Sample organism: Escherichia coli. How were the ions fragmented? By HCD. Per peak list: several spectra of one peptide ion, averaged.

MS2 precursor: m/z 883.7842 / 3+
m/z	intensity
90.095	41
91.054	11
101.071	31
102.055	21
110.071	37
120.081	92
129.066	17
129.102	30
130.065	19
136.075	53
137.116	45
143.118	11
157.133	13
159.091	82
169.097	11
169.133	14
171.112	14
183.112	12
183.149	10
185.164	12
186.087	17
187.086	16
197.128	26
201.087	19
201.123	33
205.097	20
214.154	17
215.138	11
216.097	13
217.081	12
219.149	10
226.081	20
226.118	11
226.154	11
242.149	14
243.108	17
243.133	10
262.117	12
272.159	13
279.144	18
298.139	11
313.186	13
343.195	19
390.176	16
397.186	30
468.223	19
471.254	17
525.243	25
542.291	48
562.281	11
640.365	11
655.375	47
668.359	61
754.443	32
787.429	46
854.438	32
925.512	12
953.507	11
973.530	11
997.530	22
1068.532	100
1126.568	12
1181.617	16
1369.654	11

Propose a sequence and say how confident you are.
R(+10)LASTEWVDIVNEENEVIAQASR(+10), probability 0.99

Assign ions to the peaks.
101.07,imm. Q
102.06,imm. E
159.09,imm. W
272.16,y2
313.19,internal IAQ
343.20,y3
471.25,y4
542.29,y5
640.37,a6
655.38,y6
668.36,b6
754.44,y7
854.44,b7
925.51,a8
953.51,b8
997.53,y9
1068.53,b9
1126.57,y10
1181.62,b10
1369.65,y12

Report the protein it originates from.
Uncharacterized Nudix hydrolase YfcD (yfcD, P65556), residues 5 to 27.

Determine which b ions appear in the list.
b6, b7, b8, b9 and b10.

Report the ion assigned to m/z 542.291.
Identity of m/z 542.291: y5 - the last 5 residues (AQASR), charge 1+.

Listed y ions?
y2, y3, y4, y5, y6, y7, y9, y10 and y12.